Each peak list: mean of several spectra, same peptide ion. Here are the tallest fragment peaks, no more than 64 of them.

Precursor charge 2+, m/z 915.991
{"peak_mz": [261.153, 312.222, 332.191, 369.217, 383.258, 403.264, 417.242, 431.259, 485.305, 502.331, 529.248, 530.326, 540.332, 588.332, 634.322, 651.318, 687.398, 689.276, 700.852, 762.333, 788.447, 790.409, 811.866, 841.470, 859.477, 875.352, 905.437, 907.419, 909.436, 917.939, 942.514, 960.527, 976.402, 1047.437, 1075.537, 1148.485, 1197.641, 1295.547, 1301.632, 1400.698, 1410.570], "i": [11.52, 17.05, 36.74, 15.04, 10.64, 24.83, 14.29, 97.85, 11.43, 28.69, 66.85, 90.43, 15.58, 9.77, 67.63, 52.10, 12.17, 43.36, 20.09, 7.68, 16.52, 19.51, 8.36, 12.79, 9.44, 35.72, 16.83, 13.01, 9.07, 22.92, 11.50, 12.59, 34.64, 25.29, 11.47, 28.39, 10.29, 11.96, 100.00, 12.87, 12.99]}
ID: FLAVVPEGLDGVPFTNR
How sure: firm
Mods: none
Elemental formula: C85H131N21O24
Cleavages seen: 8 of 16
Residues the ladder does not order: F1-L2, P6-E7, G8-L9, G11-V12, P13-R17
What each peak is:
634.322: y5+
790.409: y7+
905.437: y8+
1075.537: y10+
1301.632: y12+
651.318: y12++
1400.698: y13+
700.852: y13++
261.153: b2+
332.191: b3+
431.259: b4+
530.326: b5+
1197.641: b12+
403.264: a4+
502.331: a5+
383.258: internal-LAVV

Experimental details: The sample analysed here came from Zea mays. Fragmentation by CID.